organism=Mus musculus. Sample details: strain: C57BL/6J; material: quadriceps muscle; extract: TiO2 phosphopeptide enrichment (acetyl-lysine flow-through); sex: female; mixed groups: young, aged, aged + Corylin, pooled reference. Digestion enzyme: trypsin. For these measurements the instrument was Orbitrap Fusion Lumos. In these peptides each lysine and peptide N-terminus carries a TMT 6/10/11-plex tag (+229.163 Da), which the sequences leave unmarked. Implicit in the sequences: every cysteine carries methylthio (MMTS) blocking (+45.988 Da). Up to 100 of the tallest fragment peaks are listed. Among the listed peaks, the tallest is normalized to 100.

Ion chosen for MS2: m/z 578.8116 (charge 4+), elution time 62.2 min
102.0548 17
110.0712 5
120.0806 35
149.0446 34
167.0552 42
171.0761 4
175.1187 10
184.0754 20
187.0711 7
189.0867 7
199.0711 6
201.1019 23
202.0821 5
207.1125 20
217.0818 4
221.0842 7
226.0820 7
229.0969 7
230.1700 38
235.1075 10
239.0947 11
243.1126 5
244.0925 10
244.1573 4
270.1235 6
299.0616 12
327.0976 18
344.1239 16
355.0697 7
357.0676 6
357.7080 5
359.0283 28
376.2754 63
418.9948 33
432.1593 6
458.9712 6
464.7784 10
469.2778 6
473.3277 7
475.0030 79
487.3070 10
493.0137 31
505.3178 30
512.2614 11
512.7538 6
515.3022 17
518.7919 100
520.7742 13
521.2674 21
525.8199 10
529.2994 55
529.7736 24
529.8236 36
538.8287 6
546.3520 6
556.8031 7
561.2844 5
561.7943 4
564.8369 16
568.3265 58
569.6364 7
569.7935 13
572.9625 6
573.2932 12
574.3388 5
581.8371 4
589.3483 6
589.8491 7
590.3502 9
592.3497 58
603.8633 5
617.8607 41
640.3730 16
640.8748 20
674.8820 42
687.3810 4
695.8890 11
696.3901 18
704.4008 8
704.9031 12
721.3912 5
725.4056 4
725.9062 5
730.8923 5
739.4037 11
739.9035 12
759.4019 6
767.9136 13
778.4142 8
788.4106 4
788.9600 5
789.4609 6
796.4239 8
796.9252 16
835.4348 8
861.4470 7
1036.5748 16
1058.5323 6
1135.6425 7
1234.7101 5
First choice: RQFIFDVVNEGGESEK, probability 99%
Mods: only the fixed ones
Molecular formula: C97[13C]8H164N24[15N]2O32
Theoretical neutral mass: 2311.2214 Da
Cleavages seen: 10 of 15
Order not fixed by the main ion series: R1-D6
Labelled peaks:
b6++: 518.79
y1: 376.28
y3: 592.35
b7++: 568.33
b9++: 674.88
b8++: 617.86
tag ion: 230.17
F immonium: 120.08
y2: 505.32
E immonium: 102.05
b6: 1036.57
b11++: 767.91
b10++ iso1: 739.90
b10++: 739.40
y2-H2O: 487.31
int(EGG): 244.09
y6: 835.43
b12++: 796.42
y5: 778.41
b7: 1135.64
int(EGG-H2O): 226.08
b11-NH3++: 759.40
b8: 1234.71
b10-NH3++: 730.89
y4: 721.39
y3-H2O: 574.34
y2-H2O++: 244.16